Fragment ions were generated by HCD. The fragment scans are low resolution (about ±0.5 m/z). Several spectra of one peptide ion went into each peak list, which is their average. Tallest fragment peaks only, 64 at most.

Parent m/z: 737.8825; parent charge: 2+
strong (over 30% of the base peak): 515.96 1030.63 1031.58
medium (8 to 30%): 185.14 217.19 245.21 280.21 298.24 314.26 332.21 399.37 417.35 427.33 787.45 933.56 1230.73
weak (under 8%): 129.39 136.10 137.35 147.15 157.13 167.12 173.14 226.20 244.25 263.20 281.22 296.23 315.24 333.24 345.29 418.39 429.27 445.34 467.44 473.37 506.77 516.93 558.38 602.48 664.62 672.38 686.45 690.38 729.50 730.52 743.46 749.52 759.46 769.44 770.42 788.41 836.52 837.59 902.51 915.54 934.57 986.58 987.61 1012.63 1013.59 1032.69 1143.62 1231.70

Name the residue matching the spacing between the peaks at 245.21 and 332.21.
The residue matching the gap of 87.00 is serine (S), residue mass 87.03.

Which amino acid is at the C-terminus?
K (lysine).

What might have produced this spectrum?
FPSLPPSFEQTPK
Posterior probability: 0.99

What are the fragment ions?
y1 at 147.15 | a2 at 217.19 | y2-18 at 226.20 | y2 at 244.25 | b2 at 245.21 | b3-18 at 314.26 | b3 at 332.21 | y3 at 345.29 | a4 at 417.35 | b4-18 at 427.33 | b4 at 445.34 | y8^2+ at 467.44 | y4 at 473.37 | y9^2+ at 515.96 | y5 at 602.48 | y12^2+ at 664.62 | y6 at 749.52 | y7 at 836.52 | y7 isotope at 837.59 | y8-18 at 915.54 | y8 at 933.56 | y8 isotope at 934.57 | y9-18 at 1012.63 | y9 at 1030.63 | y9 isotope at 1031.58 | y10 at 1143.62 | y11 at 1230.73 | b11 at 1231.70